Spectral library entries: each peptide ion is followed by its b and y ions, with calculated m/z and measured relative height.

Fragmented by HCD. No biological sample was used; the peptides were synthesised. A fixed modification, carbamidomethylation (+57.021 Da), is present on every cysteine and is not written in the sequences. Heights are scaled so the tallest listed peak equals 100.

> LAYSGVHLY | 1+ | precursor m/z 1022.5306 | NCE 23
mz[295.165]=1 [y2];mz[432.224]=48 [y3];mz[492.245]=1 [b5];mz[531.293]=3 [y4];mz[588.314]=7 [y5];
mz[591.314]=5 [b6];mz[675.346]=11 [y6];mz[728.373]=49 [b7];mz[838.409]=12 [y7];mz[841.457]=100 [b8];
mz[909.446]=1 [y8]

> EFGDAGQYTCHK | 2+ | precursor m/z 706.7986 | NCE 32
mz[147.113]=15 [y1];mz[277.118]=12 [b2];mz[284.172]=35 [y2];mz[334.140]=4 [b3];mz[444.202]=36 [y3];
mz[447.200]=11 [y7++];mz[449.167]=6 [b4];mz[482.719]=34 [y8++];mz[520.204]=3 [b5];mz[540.232]=6 [y9++];
mz[545.250]=46 [y4];mz[568.743]=18 [y10++];mz[642.277]=12 [y11++];mz[708.313]=67 [y5];mz[836.372]=16 [y6];
mz[893.393]=100 [y7];mz[964.431]=58 [y8];mz[1079.458]=14 [y9];mz[1136.479]=66 [y10];mz[1266.484]=3 [b11];
mz[1283.547]=3 [y11]

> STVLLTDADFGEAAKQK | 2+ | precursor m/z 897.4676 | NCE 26
mz[147.113]=9 [y1];mz[189.087]=6 [b2];mz[275.171]=8 [y2];mz[288.155]=55 [b3];mz[401.239]=97 [b4];
mz[403.266]=21 [y3];mz[474.303]=10 [y4];mz[514.324]=27 [b5];mz[545.341]=25 [y5];mz[615.371]=6 [b6];
mz[640.810]=7 [y12++];mz[697.352]=25 [y13++];mz[730.398]=6 [b7];mz[731.405]=20 [y7];mz[753.894]=36 [y14++];
mz[803.428]=27 [y15++];mz[878.473]=46 [y8];mz[916.462]=9 [b9];mz[993.500]=32 [y9];mz[1064.537]=40 [y10];
mz[1179.564]=48 [y11];mz[1280.612]=100 [y12];mz[1393.696]=37 [y13]

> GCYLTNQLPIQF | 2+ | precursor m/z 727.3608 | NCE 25
mz[166.086]=13 [y1];mz[218.059]=15 [b2];mz[294.145]=45 [y2];mz[381.123]=23 [b3];mz[494.207]=6 [b4];
mz[504.282]=100 [y4];mz[595.254]=11 [b5];mz[617.366]=28 [y5];mz[837.356]=9 [b7];mz[859.467]=12 [y7];
mz[950.440]=23 [b8];mz[960.515]=4 [y8];mz[1160.577]=11 [b10]

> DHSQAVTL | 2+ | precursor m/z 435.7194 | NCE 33
mz[132.102]=41 [y1];mz[233.150]=65 [y2];mz[234.596]=2 [b4++];mz[253.093]=49 [b2];mz[270.114]=3 [b5++];
mz[340.125]=16 [b3];mz[370.172]=7 [b7++];mz[468.184]=40 [b4];mz[531.314]=2 [y5];mz[539.221]=100 [b5];
mz[638.289]=25 [b6];mz[739.337]=3 [b7]

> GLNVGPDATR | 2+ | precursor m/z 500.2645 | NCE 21
mz[171.113]=8 [b2];mz[175.119]=1 [y1];mz[276.167]=2 [y2];mz[280.145]=1 [y5++];mz[285.156]=33 [b3];
mz[308.656]=1 [y6++];mz[347.204]=2 [y3];mz[358.190]=1 [y7++];mz[384.224]=23 [b4];mz[415.212]=22 [y8++];
mz[441.246]=10 [b5];mz[462.231]=1 [y4];mz[471.754]=1 [y9++];mz[559.283]=32 [y5];mz[616.305]=100 [y6];
mz[715.373]=17 [y7];mz[724.362]=1 [b8];mz[829.416]=13 [y8]

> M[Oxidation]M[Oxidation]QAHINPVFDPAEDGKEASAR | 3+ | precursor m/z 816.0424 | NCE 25
mz[175.119]=6 [y1];mz[359.696]=4 [y7++];mz[417.209]=5 [y8++];mz[429.683]=10 [b7++];mz[478.210]=22 [b8++];
mz[481.731]=7 [y9++];mz[517.249]=5 [y10++];mz[527.744]=17 [b9++];mz[533.268]=6 [y5];mz[565.775]=100 [y11++];
mz[623.289]=15 [y12++];mz[658.792]=15 [b11++];mz[696.823]=14 [y13++];mz[718.384]=12 [y7];mz[744.317]=8 [b6];
mz[794.884]=15 [y15++];mz[833.411]=8 [y8];mz[851.905]=6 [y16++];mz[858.360]=15 [b7];mz[962.454]=7 [y9];
mz[976.977]=5 [y18++];mz[1033.491]=8 [y10];mz[1054.481]=9 [b9];mz[1130.544]=23 [y11];mz[1245.571]=14 [y12];
mz[1316.576]=15 [b11];mz[1392.639]=13 [y13]

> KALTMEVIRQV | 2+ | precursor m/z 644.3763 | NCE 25
mz[118.086]=10 [y1];mz[200.139]=32 [b2];mz[246.145]=15 [y2];mz[313.223]=43 [b3];mz[402.246]=40 [y3];
mz[414.271]=20 [b4];mz[515.330]=31 [y4];mz[521.807]=27 [b9++];mz[545.312]=25 [b5];mz[585.837]=49 [b10++];
mz[614.398]=40 [y5];mz[674.354]=13 [b6];mz[743.441]=63 [y6];mz[773.423]=17 [b7];mz[874.482]=70 [y7];
mz[886.507]=18 [b8];mz[975.529]=100 [y8];mz[1042.608]=13 [b9];mz[1088.613]=86 [y9];mz[1159.650]=75 [y10]

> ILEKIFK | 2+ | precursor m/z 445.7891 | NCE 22
mz[147.113]=7 [y1];mz[227.175]=31 [b2];mz[294.181]=6 [y2];mz[332.705]=1 [y5++];mz[356.218]=3 [b3];
mz[389.247]=18 [y6++];mz[407.265]=5 [y3];mz[484.313]=4 [b4];mz[535.360]=8 [y4];mz[597.397]=5 [b5];
mz[664.403]=100 [y5];mz[744.465]=9 [b6];mz[777.487]=55 [y6]